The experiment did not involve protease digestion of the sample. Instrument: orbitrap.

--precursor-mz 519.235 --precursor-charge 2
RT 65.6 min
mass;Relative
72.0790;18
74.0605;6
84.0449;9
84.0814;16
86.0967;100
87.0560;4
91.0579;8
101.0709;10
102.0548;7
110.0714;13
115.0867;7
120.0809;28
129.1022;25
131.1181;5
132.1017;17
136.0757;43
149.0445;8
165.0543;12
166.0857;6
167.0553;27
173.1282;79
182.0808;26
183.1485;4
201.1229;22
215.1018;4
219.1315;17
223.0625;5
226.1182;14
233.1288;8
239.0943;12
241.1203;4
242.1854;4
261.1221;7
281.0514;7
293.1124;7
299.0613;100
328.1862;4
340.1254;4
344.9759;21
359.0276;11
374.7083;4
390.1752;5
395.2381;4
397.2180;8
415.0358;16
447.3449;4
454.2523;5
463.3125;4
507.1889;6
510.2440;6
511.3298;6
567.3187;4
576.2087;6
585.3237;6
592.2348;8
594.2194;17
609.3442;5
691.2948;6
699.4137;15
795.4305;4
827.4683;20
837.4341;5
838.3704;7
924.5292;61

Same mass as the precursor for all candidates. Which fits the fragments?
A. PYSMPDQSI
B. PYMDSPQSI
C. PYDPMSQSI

B, i.e. PYMDSPQSI. Matched fragment ions of the b and y series: 3 for A, 5 for B and 3 for C.

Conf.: very strong, 99%
Peak identities: 132.1017 -> y1, 219.1315 -> y2, 261.1221 -> b2, 507.1889 -> b4, 594.2194 -> b5, 201.1229 -> y2-H2O, 576.2087 -> b5-H2O, 233.1288 -> a2, 84.0449 -> imm(Q-NH3), 86.0967 -> imm(L/I), 101.0709 -> imm(Q), 136.0757 -> imm(Y)